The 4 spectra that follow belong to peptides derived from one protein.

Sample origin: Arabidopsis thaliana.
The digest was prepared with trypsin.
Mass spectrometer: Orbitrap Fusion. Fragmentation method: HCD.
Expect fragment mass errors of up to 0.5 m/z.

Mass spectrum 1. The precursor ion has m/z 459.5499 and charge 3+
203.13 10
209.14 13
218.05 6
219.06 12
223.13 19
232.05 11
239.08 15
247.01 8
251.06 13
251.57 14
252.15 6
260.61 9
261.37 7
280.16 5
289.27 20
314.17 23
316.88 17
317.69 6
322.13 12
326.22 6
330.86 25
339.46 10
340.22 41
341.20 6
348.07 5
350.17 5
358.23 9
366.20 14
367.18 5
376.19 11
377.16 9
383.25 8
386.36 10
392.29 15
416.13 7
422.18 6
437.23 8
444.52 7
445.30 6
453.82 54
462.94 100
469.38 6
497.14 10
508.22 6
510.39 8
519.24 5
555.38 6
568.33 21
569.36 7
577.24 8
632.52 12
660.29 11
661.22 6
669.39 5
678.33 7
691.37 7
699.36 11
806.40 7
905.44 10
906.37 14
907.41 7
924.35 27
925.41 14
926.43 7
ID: HTHSGGTMDLHAL, confident
Peak identities: y2+ (203.13), b4++ (232.05), b2+ (239.08), b5++ (260.61), b6-H2O++ (280.16), b6++ (289.27), b7-H2O++ (330.86), y3+ (340.22), y6++ (350.17), b3-H2O+ (358.23), b3+ (376.19), b9++ (462.94), b10-H2O++ (510.39), b10++ (519.24), y5+ (568.33), y5+ 13C (569.36), b6+ (577.24), b7-H2O+ (660.29), b7+ (678.33), y6+ (699.36), b9-H2O+ (906.37), b9-H2O+ 13C (907.41), b9+ (924.35), b9+ 13C (925.41)

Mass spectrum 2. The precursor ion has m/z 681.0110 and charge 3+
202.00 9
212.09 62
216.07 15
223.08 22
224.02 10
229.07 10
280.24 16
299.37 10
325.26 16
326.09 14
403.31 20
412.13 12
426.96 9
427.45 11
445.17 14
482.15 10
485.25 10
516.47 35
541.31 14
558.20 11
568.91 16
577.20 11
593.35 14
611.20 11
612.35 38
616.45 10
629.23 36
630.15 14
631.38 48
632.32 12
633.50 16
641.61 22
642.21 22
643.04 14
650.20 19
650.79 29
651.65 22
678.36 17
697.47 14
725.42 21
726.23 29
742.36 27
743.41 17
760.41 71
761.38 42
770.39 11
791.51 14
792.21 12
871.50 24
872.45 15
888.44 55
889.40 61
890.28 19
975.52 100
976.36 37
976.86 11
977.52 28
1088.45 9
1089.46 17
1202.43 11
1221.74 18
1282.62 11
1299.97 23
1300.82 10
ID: AINNSEIPNLSQEDIVER, confident
Peak identities: y3+ (403.31), y4+ (516.47), b6-NH3+ (612.35), b6+ (629.23), b6+ 13C (630.15), y5+ (631.38), y5+ 13C (632.32), b12++ or y11-H2O++ (641.61), b7-NH3+ (725.42), b7+ (742.36), y6+ (760.41), y6+ 13C (761.38), y7+ (888.44), y8+ (975.52), y8+ 13C (976.36), y9+ (1088.45), y11-NH3+ (1282.62)

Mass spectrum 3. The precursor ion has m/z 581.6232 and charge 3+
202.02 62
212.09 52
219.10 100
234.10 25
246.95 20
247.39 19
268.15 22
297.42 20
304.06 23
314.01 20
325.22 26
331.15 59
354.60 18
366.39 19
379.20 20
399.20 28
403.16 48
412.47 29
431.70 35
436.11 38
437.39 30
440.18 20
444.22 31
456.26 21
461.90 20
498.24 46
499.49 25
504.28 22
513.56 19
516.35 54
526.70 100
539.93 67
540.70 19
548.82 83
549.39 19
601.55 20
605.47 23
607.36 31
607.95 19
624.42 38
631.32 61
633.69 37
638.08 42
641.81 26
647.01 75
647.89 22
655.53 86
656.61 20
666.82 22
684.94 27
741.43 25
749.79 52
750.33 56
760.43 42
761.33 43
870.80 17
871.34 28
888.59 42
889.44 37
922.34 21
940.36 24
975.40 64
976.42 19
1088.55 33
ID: NSEIPNLSQEDIVER, confident
Peak identities: b2+ (202.02), y2+ (304.06), b3+ (331.15), y3+ (403.16), b4+ (444.22), y4+ (516.35), b11-H2O++ (605.47), y5+ (631.32), y6+ (760.43), y7+ (888.59), y8+ (975.40), y8+ 13C (976.42), y9+ (1088.55)

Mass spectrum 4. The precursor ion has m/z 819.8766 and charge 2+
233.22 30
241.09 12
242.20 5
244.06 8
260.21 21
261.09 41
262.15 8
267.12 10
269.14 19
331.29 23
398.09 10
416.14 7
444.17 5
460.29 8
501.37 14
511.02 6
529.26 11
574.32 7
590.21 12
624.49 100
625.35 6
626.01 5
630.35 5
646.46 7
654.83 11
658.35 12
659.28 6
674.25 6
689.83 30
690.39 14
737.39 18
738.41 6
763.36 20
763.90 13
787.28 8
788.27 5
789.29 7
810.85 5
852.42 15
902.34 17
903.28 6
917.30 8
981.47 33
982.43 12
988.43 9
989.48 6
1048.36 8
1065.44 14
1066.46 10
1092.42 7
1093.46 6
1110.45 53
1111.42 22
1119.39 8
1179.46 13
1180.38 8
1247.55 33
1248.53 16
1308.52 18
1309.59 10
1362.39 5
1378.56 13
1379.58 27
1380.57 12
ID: IFMHEEDYNEALK, confident
Peak identities: a2+ (233.22), y2+ (260.21), b2+ (261.09), y3+ (331.29), y4+ (460.29), b4+ (529.26), y5+ (574.32), b9++ (590.21), y10++ (624.49), a5+ (630.35), b10++ (654.83), b5+ (658.35), b5+ 13C (659.28), y11++ (689.83), y6+ (737.39), y6+ 13C (738.41), y12++ (763.36), b6+ (787.28), b6+ 13C (788.27), precursor-H2O++ (810.85), y7+ (852.42), b7+ (902.34), b7+ 13C (903.28), y8+ (981.47), y8+ 13C (982.43), b8+ (1065.44), b8+ 13C (1066.46), y9-H2O+ (1092.42), y9+ (1110.45), y9+ 13C (1111.42), b9+ (1179.46), b9+ 13C (1180.38), y10+ (1247.55), y10+ 13C (1248.53), b10+ (1308.52), b10+ 13C (1309.59), b11-NH3+ (1362.39), y11+ (1378.56), b11+ (1379.58), b11+ 13C (1380.57)

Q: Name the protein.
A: Coatomer subunit epsilon-1 (At1g30630, Q9SA78).

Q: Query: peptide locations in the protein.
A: AINNSEIPNLSQEDIVER (25-42), NSEIPNLSQEDIVER (28-42), IFMHEEDYNEALK (116-128), HTHSGGTMDLHAL (129-141).

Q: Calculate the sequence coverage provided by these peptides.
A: The coverage comes to 44 of 292 residues, or 15%.